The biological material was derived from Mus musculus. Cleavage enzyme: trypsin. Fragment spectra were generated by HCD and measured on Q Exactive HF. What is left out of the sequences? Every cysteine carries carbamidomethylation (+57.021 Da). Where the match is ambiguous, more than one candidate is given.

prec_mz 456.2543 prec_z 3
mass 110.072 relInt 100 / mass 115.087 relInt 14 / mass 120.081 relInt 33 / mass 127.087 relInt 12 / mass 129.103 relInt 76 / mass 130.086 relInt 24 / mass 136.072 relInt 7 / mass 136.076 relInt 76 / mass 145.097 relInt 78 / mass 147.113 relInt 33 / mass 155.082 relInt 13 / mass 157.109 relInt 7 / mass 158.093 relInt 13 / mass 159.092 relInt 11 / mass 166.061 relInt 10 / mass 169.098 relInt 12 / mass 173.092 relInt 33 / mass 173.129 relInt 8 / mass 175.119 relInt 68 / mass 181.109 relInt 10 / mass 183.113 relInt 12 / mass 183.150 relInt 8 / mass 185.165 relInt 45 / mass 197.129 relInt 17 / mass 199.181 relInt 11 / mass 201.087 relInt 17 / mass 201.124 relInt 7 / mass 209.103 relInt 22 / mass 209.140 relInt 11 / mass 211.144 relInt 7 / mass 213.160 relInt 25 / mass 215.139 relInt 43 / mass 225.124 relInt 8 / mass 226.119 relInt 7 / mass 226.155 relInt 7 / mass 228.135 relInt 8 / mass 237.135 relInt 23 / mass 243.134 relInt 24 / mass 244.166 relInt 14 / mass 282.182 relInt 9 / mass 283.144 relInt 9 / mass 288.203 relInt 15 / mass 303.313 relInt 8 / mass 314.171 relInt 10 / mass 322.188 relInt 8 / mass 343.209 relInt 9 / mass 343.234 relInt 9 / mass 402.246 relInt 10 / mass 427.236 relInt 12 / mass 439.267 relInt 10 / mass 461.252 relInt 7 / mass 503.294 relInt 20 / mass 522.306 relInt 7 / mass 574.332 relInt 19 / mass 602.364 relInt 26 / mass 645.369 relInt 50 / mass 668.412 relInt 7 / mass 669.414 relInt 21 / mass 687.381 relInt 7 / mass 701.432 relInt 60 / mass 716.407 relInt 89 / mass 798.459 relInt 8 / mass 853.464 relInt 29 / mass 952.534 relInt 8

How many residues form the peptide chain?
A total of 13 residues.

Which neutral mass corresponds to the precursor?
1365.741 Da [(m/z − 1.00728) × 3].

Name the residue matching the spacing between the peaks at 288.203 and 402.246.
Here the gap is 114.043, a match for asparagine (N) with its residue mass of 114.043.

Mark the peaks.
* 175.12 = y_1
* 288.20 = y_2
* 402.25 = y_3
* 574.33 = y_5
* 645.37 = y_6
* 716.41 = y_7
* 853.46 = y_8
* 427.24 = y_8++
* 952.53 = y_9
* 173.09 = b_2
* 157.11 = y_1-H2O
* 158.09 = y_1-NH3
* 155.08 = b_2-H2O
* 145.10 = a_2
* 314.17 = int AEI
* 110.07 = imm H

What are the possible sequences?
* TAEIVHAATANLR	near certain, 98%